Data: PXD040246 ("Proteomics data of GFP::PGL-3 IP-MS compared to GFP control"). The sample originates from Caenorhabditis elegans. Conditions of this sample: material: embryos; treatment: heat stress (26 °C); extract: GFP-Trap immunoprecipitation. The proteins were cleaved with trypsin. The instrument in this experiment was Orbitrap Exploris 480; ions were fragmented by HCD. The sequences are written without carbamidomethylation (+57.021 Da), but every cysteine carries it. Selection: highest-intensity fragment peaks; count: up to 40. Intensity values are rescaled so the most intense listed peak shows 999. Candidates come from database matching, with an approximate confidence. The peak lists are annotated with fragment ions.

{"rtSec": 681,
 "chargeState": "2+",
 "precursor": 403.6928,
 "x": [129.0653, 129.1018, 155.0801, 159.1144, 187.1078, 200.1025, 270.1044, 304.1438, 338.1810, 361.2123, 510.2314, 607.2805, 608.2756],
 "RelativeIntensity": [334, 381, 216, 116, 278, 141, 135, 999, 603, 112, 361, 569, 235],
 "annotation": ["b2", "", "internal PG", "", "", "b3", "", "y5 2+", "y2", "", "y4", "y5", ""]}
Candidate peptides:
#1 AGAPGDYR	99%
PTMs: none
Chemical formula: C34H51N11O12
Share of listed intensity explained: 72%
Species: Caenorhabditis elegans